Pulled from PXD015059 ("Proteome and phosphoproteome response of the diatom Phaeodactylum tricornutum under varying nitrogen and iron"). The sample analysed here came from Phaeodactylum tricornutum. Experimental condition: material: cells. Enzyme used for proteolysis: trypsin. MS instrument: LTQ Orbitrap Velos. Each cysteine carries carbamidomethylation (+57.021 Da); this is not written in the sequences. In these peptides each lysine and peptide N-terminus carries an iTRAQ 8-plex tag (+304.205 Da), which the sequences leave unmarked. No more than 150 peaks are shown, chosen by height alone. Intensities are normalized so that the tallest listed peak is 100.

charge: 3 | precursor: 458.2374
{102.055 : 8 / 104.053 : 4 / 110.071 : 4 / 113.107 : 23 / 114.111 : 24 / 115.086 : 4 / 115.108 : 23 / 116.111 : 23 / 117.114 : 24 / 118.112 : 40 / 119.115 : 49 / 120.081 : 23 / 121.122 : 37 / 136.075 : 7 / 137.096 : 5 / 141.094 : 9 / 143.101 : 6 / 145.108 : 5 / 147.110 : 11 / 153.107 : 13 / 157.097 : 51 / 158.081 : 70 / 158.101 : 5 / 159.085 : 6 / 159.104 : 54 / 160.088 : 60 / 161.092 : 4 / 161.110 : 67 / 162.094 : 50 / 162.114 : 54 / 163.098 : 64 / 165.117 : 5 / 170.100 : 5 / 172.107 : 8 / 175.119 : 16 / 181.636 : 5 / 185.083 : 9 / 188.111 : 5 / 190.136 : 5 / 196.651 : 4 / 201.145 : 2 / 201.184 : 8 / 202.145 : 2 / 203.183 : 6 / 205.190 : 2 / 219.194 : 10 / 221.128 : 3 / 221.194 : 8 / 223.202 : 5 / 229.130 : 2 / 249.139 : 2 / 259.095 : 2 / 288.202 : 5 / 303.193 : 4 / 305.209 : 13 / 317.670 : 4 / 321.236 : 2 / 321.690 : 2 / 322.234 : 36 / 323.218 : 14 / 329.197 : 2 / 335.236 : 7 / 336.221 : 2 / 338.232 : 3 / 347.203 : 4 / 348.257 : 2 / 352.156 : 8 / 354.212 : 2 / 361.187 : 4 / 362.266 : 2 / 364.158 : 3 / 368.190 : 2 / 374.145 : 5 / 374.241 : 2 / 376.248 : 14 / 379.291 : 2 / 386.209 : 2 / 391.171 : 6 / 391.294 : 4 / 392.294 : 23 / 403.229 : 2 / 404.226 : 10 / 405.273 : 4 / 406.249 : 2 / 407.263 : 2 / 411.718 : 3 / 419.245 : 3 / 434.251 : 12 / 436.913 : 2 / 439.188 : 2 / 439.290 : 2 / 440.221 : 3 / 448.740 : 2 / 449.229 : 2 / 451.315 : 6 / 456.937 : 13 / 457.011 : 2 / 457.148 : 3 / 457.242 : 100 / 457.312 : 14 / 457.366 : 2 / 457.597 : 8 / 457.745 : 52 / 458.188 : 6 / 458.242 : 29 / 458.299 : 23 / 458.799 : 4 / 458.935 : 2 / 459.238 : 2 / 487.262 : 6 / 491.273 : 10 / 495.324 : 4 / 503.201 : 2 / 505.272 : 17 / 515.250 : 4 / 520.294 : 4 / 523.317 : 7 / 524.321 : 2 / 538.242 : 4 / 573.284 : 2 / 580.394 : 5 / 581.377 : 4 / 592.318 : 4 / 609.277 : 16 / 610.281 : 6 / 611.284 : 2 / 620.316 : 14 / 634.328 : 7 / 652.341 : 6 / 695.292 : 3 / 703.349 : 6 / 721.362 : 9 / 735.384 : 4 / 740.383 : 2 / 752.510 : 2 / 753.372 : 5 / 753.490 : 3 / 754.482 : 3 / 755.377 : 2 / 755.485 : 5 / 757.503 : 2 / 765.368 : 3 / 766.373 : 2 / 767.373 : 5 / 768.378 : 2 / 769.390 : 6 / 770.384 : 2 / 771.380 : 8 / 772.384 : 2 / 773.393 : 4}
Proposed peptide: EGETFTGTAR - highly likely
Modified residues: only the fixed ones
Precursor error: -2.4 ppm
Share of listed intensity explained: 24%
Backbone bonds with an ion: 8 of 9
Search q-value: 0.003
Protein's organism: Phaeodactylum tricornutum
Observed mass: 1371.690 Da
What each peak is:
mz,ion
119.115,tag reporter
118.112,tag reporter
121.122,tag reporter
117.114,tag reporter
114.111,tag reporter
116.111,tag reporter
113.107,tag reporter
115.108,tag reporter
505.272,y5
175.119,y1
620.316,b3
434.251,b1
491.273,b2
404.226,y4
721.362,b4
102.055,imm E
634.328,y6-H2O
703.349,b4-H2O
652.341,y6
487.262,y5-H2O
735.384,y7-H2O
592.318,a3
317.670,y6-H2O++
347.203,y3
368.190,y7-H2O++
329.197,y3-H2O
229.130,y2-NH3
386.209,y4-H2O